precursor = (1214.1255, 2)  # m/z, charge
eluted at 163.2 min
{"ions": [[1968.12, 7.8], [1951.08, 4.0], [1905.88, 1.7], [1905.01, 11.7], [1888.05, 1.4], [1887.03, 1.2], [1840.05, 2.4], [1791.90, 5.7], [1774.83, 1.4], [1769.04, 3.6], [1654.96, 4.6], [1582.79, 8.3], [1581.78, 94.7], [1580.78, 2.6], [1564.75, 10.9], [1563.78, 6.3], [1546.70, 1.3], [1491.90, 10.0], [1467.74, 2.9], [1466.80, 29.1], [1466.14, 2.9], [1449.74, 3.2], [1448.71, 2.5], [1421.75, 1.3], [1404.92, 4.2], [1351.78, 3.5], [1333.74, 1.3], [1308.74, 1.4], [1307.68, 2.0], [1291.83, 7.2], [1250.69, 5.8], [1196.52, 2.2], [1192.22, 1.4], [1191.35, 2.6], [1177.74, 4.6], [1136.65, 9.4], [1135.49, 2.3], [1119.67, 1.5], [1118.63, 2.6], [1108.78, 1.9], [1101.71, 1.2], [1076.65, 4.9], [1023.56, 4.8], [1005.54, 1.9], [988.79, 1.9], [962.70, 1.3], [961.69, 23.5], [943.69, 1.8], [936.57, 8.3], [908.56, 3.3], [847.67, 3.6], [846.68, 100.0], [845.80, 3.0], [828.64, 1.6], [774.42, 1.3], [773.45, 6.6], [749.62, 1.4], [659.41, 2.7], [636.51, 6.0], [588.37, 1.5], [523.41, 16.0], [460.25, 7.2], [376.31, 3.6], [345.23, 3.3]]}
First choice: [TMT6plex]-N[Deamidated]DQANYSLNTDDPLIFK[TMT6plex] (98%)
Mods: a TMT 6/10/11-plex tag on the N-terminus, deamidation on N1 and a TMT 6/10/11-plex tag on K17
Formula: C102[13C]8H169N23[15N]2O36
Matched intensity: 93%
Taxon: Homo sapiens
Precursor neutral mass: 2426.236 Da
Ions assigned: 345.23 b1, 376.31 y1, 460.25 b2, 523.41 y2, 588.37 b3, 636.51 y3, 659.41 b4, 749.62 y4, 773.45 b5, 774.42 b5 13C, 828.64 y5-H2O, 846.68 y5, 847.67 y5 13C, 908.56 a6, 936.57 b6, 943.69 y6-H2O, 961.69 y6, 962.70 y6 13C, 1005.54 b7-H2O, 1023.56 b7, 1076.65 y7, 1118.63 b8-H2O, 1136.65 b8, 1177.74 y8, 1250.69 b9, 1291.83 y9, 1333.74 b10-H2O, 1351.78 b10, 1404.92 y10, 1448.71 b11-H2O, 1449.74 b11-NH3, 1466.80 b11, 1467.74 b11 13C, 1491.90 y11, 1563.78 b12-H2O, 1564.75 b12-NH3, 1581.78 b12, 1582.79 b12 13C, 1654.96 y12, 1769.04 y13, 1791.90 b14, 1840.05 y14, 1887.03 b15-H2O, 1905.01 b15, 1905.88 b15 13C, 1951.08 y15-NH3, 1968.12 y15

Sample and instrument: The analysed material came from Homo sapiens. Recorded for this sample: run type: fraction series; strain: Jurkat; material: cells; health: T-cell acute lymphoblastic leukemia cell line; time: 4 hours; tmt channels: vehicle (DMSO) x3, ALV1 1 µM, ALV2 1 µM; fraction: 17. Proteins were digested with trypsin. These are CID spectra acquired on Orbitrap Fusion Lumos. Fragment masses are of low resolution, good to about 0.5 m/z.